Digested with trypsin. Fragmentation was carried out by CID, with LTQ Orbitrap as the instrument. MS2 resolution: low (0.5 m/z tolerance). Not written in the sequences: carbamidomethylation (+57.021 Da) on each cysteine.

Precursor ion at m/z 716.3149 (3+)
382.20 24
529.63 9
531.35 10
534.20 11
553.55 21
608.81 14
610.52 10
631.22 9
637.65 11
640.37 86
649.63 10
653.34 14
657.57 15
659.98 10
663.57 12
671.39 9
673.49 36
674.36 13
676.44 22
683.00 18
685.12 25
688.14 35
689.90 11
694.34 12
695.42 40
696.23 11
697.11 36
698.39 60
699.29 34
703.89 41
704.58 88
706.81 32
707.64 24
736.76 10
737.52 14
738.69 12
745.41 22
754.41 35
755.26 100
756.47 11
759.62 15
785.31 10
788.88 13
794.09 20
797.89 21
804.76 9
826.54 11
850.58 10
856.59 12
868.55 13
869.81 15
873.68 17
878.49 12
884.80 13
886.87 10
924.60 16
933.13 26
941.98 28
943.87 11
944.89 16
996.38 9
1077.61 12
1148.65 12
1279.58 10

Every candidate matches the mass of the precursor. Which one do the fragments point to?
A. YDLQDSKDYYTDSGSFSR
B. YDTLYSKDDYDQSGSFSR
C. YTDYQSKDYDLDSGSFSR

Best fit: C
Ion types: b and y; matched: 14 for A, 9 for B and 18 for C.

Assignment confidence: 99%
Peak identities: y6+ (640.37) | y7+ (755.26) | y8+ (868.55) | y12++ (695.42) | y15++ (884.80) | y16++ (941.98) | b5+ (671.39) | b10+ (1279.58) | b11++ (697.11) | b12++ (754.41) | b13++ (797.89) | b14++ (826.54) | b15++ (869.81) | b5-H2O+ (653.34) | b11-H2O++ (688.14) | y11++ or b10-H2O++ (631.22)